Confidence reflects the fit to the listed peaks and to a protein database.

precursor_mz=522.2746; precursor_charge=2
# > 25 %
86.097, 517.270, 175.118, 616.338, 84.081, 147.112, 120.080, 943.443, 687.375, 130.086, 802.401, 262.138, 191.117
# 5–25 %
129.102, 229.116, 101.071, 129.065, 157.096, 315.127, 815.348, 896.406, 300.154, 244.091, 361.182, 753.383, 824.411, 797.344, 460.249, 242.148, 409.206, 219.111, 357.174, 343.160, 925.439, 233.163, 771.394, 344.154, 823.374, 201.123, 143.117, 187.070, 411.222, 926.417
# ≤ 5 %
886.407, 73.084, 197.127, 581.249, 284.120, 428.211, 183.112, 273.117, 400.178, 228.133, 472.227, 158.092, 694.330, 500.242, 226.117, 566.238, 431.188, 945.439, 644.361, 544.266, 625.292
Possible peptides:
  GALDAVGVADR [99%]
Matched intensity: 54% | Bonds covered: 8 of 10 | Taxon: Nitrospira moscoviensis | Neutral mass: 1042.535 Da
Interpreted peaks:
imm(L/I) 86.097
y5 517.270
y1 175.118
y6 616.338
y7 687.375
y8 802.401
internal-VG-CO 129.102
internal-LD 229.116
a2 101.071
b2 129.065
internal-VG 157.096
internal-ALD 300.154
y3 361.182
y4 460.249
b3 242.148
b4 357.174
internal-DAVG 343.160
y3-NH3 344.154
internal-LD-CO 201.123
internal-DA 187.070
b5 428.211
y2-NH3 273.117
internal-AVG 228.133
y1-NH3 158.092
y5-NH3 500.242

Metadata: Source organism: Nitrospira moscoviensis. The sample: run type: fraction series; strain: M-1; genome: NZ_CP011801.1; material: cells; medium: NOB mineral salts medium with nitrite; setting: membrane bioreactor, steady state; extract: soluble protein fraction, high pH reversed-phase fractionated; fraction: high pH fraction 2. Protease used: trypsin. Source instrument: Q Exactive.